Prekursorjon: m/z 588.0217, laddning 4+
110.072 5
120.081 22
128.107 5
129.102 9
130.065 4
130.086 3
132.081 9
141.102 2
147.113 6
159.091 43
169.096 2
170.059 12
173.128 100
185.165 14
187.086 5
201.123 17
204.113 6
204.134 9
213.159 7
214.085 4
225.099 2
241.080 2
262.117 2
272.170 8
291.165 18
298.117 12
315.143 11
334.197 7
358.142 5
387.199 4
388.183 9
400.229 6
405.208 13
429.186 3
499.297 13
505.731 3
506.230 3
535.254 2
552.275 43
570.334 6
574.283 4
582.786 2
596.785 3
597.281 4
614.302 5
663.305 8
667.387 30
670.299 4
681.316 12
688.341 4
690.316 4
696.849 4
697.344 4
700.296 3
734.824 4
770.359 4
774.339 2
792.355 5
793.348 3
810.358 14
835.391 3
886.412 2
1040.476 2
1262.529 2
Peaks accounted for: 147.113 = y1; 204.134 = y2; 291.165 = y3; 405.208 = y4; 552.275 = y5; 681.316 = y6; 810.358 = y7; 1262.529 = y11; 700.296 = y12^2; 201.123 = b2; 387.199 = b3; 696.849 = b12^2; 770.359 = b13^2; 129.102 = y1-H2O; 130.086 = y1-NH3; 388.183 = y4-NH3; 535.254 = y5-NH3; 663.305 = y6-H2O; 792.355 = y7-H2O; 614.302 = b11-H2O^2; 173.128 = a2; 262.117 = int FN; 315.143 = int WQ; 429.186 = int WQN; 110.072 = imm H; 120.081 = imm F; 159.091 = imm W
Peptide call: SLWQNIAHHGTFM[+15.9949]EEFNSGK
Confidence: 0.99
Chemical formula: C104H149N29O32S
Calculated mass: 2348.0644 Da
Error: -2.9 ppm
Bonds covered: 12 of 19
Measured neutral mass: 2348.058 Da
Order not fixed by the main ion series: S1-L2, Q4-H8, G10-F12

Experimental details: Sample origin: Homo sapiens. Cleaved with trypsin. Fragmented by HCD.